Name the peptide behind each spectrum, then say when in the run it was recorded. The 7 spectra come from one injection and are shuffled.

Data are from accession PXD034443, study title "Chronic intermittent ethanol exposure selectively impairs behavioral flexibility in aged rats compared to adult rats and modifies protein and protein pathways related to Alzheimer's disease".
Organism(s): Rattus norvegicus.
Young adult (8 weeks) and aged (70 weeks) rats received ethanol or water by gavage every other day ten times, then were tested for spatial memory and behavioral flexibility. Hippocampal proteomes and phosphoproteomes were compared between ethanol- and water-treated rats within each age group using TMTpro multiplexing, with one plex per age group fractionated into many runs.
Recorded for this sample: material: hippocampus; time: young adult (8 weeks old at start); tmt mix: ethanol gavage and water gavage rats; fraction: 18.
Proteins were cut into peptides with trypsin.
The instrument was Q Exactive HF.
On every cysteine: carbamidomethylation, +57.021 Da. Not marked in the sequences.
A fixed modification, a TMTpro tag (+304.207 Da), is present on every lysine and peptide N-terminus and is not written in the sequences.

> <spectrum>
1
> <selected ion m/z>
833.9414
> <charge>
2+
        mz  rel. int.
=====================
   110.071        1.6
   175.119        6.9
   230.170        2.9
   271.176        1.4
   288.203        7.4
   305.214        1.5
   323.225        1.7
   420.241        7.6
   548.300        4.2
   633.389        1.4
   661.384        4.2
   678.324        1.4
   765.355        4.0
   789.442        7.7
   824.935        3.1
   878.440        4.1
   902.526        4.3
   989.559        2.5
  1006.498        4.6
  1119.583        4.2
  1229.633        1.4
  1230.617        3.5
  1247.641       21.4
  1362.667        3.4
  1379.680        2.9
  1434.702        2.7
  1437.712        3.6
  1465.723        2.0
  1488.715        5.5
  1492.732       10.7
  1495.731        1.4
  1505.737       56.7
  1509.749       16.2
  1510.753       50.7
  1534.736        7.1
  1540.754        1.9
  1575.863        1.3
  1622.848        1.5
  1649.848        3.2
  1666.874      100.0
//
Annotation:
y1: 175.119
y2-NH3: 271.176
y2: 288.203
whole tag: 305.214
b1: 420.241
b2: 548.300
a3: 633.389
b3: 661.384
y5: 678.324
y6: 765.355
b4: 789.442
p-H2O++: 824.935
y7: 878.440
b5: 902.526
b6: 989.559
y8: 1006.498
y9: 1119.583
y10-H2O: 1229.633
y10-NH3: 1230.617
y10: 1247.641
b9: 1379.680
p: 1666.874
First choice: DQLQLSCTELR, 99%
tR = 57.3 min

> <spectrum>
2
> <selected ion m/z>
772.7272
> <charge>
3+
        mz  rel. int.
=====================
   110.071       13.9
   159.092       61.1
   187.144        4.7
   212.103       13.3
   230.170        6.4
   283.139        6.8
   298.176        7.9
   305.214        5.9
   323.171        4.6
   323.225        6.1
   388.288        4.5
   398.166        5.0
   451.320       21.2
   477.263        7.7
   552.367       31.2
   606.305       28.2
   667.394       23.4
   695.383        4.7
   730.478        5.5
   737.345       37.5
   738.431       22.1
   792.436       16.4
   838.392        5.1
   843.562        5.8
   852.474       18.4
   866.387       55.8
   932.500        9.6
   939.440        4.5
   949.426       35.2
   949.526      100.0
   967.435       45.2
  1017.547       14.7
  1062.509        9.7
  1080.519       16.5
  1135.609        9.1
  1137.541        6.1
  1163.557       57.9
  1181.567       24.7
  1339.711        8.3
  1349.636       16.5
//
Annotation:
Imm-W: 159.092
internal PN: 212.103
internal PNA: 283.139
whole tag: 305.214
internal PNAD: 398.166
y1: 451.320
b2: 477.263
y2: 552.367
b3: 606.305
y3: 667.394
b4: 737.345
y4: 738.431
a5: 838.392
y5: 852.474
b5: 866.387
y6-NH3: 932.500
a6: 939.440
b6-H2O: 949.426
y6: 949.526
b6: 967.435
b7-H2O: 1062.509
b7: 1080.519
y7: 1135.609
b8-H2O: 1163.557
b8: 1181.567
b9-H2O: 1349.636
First choice: GDEMETLTWPNADTK, 99%
tR = 75.1 min

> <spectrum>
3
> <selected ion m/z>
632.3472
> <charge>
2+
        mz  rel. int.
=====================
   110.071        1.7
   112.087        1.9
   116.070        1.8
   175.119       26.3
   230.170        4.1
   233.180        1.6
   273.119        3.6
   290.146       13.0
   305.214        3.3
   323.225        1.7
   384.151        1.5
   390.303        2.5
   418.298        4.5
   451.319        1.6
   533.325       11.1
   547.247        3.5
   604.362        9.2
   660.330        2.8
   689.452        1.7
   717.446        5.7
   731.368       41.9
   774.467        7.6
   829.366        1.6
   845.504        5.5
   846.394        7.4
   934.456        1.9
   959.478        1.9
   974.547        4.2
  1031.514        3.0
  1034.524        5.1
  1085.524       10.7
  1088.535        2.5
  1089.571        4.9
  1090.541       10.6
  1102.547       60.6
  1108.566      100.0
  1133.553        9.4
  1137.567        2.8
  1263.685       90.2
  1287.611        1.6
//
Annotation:
Imm-R-NH3: 112.087
y1: 175.119
y2-NH3: 273.119
y2: 290.146
whole tag: 305.214
a1: 390.303
b1: 418.298
b2: 533.325
y5: 547.247
b3: 604.362
y6: 660.330
a4: 689.452
b4: 717.446
y7: 731.368
b5: 774.467
y8-NH3: 829.366
b6: 845.504
y8: 846.394
b7: 974.547
b8: 1089.571
p: 1263.685
First choice: LDALGAEDR, 99%
tR = 52.2 min

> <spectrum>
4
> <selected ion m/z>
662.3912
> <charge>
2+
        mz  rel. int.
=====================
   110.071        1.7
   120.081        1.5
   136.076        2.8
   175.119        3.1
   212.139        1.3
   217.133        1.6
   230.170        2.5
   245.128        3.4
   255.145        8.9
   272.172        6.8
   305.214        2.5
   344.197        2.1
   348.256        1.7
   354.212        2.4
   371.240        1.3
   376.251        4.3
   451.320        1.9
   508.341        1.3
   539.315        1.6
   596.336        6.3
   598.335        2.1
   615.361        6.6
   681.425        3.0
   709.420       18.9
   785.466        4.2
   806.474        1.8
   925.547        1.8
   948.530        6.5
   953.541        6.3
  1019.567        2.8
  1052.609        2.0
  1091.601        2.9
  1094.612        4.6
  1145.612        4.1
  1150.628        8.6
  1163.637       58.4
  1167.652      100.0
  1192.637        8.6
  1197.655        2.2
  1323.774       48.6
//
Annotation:
Imm-F: 120.081
Imm-Y: 136.076
y1: 175.119
y2-NH3: 255.145
y2: 272.172
whole tag: 305.214
internal PFV: 344.197
a1: 348.256
y3-NH3: 354.212
y3: 371.240
b1: 376.251
b2: 539.315
b3: 596.336
y5-NH3: 598.335
y5: 615.361
a4: 681.425
b4: 709.420
y7: 785.466
b5: 806.474
a6: 925.547
y8: 948.530
b6: 953.541
b7: 1052.609
p: 1323.774
First choice: AYGLPFVPR, 99%
tR = 76.4 min

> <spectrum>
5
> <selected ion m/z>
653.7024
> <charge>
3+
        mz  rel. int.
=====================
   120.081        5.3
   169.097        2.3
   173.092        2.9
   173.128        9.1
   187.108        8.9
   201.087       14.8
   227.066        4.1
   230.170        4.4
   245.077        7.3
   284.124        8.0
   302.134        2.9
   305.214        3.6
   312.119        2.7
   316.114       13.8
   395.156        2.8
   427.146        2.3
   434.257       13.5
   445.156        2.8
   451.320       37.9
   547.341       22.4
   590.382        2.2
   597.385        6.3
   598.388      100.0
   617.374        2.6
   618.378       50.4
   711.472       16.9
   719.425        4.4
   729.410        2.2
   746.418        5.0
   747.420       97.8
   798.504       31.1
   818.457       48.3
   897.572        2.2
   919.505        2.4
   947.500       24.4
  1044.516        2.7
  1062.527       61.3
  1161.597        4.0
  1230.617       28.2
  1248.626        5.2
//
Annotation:
Imm-F: 120.081
internal VS-H2O: 169.097
internal AE-CO: 173.092
internal VS: 187.108
internal AE: 201.087
internal ED-H2O: 227.066
internal ED: 245.077
internal DVS-H2O: 284.124
internal DVS: 302.134
whole tag: 305.214
internal AED: 316.114
b1: 434.257
internal EAED: 445.156
y1: 451.320
b2: 547.341
a3: 590.382
y2: 598.388
b3: 618.378
y3: 711.472
a4: 719.425
b4-H2O: 729.410
b4: 747.420
y4: 798.504
b5: 818.457
y5: 897.572
a6: 919.505
b6: 947.500
b7-H2O: 1044.516
b7: 1062.527
b8: 1161.597
b9-H2O: 1230.617
b9: 1248.626
First choice: ELAEAEDVSIFK, 99%
tR = 80.9 min

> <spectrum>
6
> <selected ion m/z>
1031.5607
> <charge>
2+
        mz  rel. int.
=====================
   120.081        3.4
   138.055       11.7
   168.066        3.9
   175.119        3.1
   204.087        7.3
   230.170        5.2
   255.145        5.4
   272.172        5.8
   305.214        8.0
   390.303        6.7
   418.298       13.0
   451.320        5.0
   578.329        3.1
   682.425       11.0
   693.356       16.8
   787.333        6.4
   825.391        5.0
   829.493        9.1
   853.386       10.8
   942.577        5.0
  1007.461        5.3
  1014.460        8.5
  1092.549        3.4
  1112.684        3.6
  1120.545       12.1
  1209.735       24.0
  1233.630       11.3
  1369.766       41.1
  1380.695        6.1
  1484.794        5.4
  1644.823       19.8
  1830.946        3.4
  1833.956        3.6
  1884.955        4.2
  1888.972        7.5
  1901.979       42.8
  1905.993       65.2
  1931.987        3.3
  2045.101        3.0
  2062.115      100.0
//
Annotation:
Imm-F: 120.081
y1: 175.119
y2-NH3: 255.145
y2: 272.172
whole tag: 305.214
a1: 390.303
b1: 418.298
b2: 578.329
y6: 682.425
b3: 693.356
a4: 825.391
y7: 829.493
b4: 853.386
y8: 942.577
b6: 1007.461
a7: 1092.549
y10: 1112.684
b7: 1120.545
y11: 1209.735
b8: 1233.630
y12: 1369.766
b9: 1380.695
y13: 1484.794
y14: 1644.823
p: 2062.115
First choice: LCDCPGLIFPSLLPR, 99%
tR = 98.8 min

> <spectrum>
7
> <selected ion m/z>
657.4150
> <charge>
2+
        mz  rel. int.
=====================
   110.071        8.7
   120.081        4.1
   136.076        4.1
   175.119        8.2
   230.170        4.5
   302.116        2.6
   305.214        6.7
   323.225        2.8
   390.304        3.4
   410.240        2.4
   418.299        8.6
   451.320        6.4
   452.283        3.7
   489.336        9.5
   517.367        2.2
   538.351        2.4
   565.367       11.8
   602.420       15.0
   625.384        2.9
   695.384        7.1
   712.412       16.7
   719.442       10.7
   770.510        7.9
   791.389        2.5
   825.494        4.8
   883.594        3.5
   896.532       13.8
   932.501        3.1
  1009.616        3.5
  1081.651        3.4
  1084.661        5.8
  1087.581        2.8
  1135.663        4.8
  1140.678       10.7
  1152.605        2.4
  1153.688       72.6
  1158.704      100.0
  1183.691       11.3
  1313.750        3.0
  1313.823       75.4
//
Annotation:
y1: 175.119
whole tag: 305.214
a1: 390.304
internal PALQ: 410.240
b1: 418.299
b2: 489.336
b3: 602.420
y6-NH3: 695.384
y6: 712.412
b5: 770.510
y7: 825.494
b6: 883.594
y8: 896.532
p: 1313.823
First choice: LALPALQQR, 99%
tR = 69.4 min